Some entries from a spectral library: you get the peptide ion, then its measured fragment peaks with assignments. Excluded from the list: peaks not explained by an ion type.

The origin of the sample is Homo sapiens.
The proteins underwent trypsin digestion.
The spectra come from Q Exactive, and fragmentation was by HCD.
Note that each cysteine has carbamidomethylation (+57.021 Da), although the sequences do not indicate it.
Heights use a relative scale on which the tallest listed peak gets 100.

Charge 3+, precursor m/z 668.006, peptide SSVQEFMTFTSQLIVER
147.077 7 "a2", 175.072 10 "b2", 175.120 37 "y1", 216.099 14 "internal SQ", 221.129 16 "internal TF-CO", 228.135 16 "internal VQ"
231.115 8 "internal TF-H2O", 249.125 19 "internal TF", 256.130 24 "b3-H2O", 258.110 17 "internal QE", 277.119 7 "internal EF", 287.135 8 "y2-NH3"
304.163 21 "y2", 329.184 6 "internal SQL", 357.179 7 "internal VQE", 370.228 8 "y6-H2O^2", 402.199 7 "b4", 403.232 63 "y3"
405.179 11 "internal QEF", 504.248 6 "internal VQEF", 513.234 6 "b5-H2O", 516.316 100 "y4", 531.242 12 "b5", 629.401 83 "y5"
660.302 7 "b6-H2O", 678.312 11 "b6", 740.434 14 "y6-NH3", 757.459 41 "y6", 844.492 67 "y7", 892.388 10 "b8-H2O"
893.379 6 "b8-NH3", 945.541 50 "y8", 1092.607 18 "y9", 1193.661 14 "y10"
Assignment confidence: 99%

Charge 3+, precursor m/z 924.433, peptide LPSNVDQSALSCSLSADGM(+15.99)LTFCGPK
133.044 16 "C(cam) immonium", 173.129 13 "internal LS-CO", 201.124 18 "internal LS", 244.094 15 "internal DQ", 301.188 44 "y3", 461.220 39 "y4"
511.292 14 "b5", 608.293 51 "y5", 609.285 13 "b6-NH3", 626.312 38 "b6", 641.290 13 "y12-H2O^2", 709.337 98 "y6"
822.419 85 "y7", 841.414 13 "b8", 894.433 30 "b9-H2O", 895.420 14 "b9-NH3", 912.440 100 "b9", 962.480 42 "y9-CH4SO"
1025.534 61 "b10", 1077.506 16 "y10-CH4SO", 1095.557 16 "b11-NH3", 1141.519 45 "y10", 1212.542 36 "y11", 1235.580 32 "y12-CH4SO"
1299.578 47 "y12", 1341.633 30 "b13-H2O"
Assignment confidence: 98%

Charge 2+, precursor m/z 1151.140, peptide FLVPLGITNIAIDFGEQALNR
183.150 20 "internal PL-CO", 211.145 14 "internal PL", 233.166 36 "a2", 261.161 59 "b2", 268.167 41 "internal PLG", 289.162 9 "y2"
360.230 4 "b3", 381.250 27 "internal PLGI", 402.249 4 "y3", 473.285 9 "y4", 482.299 10 "internal PLGIT", 596.338 13 "internal PLGITN"
601.343 14 "y5", 627.391 4 "b6", 787.412 18 "y7", 934.478 60 "y8", 963.015 4 "y18-NH3^2", 971.529 22 "y18^2"
972.025 38 "y18^2 isotope", 1049.505 52 "y9", 1162.587 37 "y10", 1233.627 100 "y11", 1346.717 20 "y12", 1460.757 27 "y13"
1561.801 62 "y14", 1674.883 9 "y15", 1675.879 12 "y15 isotope", 1731.901 25 "y16", 1942.055 35 "y18"
Assignment confidence: 99%